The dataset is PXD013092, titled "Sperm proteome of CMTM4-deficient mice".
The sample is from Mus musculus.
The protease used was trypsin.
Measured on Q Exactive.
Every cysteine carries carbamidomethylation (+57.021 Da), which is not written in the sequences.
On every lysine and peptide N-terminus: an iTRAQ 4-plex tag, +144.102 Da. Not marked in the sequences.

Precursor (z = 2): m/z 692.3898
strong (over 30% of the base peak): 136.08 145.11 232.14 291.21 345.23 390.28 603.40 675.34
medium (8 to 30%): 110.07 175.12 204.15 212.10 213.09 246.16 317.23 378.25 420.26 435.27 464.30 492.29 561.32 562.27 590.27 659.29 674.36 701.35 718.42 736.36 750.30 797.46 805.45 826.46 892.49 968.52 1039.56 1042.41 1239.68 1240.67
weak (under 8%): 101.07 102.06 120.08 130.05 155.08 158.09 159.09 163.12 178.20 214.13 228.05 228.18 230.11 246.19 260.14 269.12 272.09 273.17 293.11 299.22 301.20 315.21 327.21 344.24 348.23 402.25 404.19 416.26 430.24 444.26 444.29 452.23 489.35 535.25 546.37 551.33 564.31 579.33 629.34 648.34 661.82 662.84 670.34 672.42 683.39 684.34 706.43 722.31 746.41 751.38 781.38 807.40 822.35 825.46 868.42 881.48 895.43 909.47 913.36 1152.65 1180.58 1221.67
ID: SLFSSN[+0.9840]GGVVK 0.99
Formula: C56[13C]6H102N14[15N]2O19
Theoretical neutral mass: 1382.7649 Da
Error: +0.1 ppm
Bonds covered: 10 of 10
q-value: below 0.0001
From protein: Polypyrimidine tract-binding protein 1 (Ptbp1, P17225)
Residues: 496-506
Species: Mus musculus
Measured neutral mass: 1382.765 Da
Order taken from the database: none
Peaks accounted for:
y1+: 291.21
y2+: 390.28
y3+: 489.35
y4+: 546.37
y5+: 603.40
y6+: 718.42
y7+: 805.45
y8+: 892.49
y9+: 1039.56
y10+: 1152.65
b1+: 232.14
b2+: 345.23
b3+: 492.29
b4+: 579.33
b6+: 781.38
b8+: 895.43
b2-H2O+: 327.21
b4-H2O+: 561.32
a1+: 204.15
a2+: 317.23
a3+: 464.30
a4+: 551.33
parent-H2O++: 683.39
immonium F: 120.08
tag ion: 145.11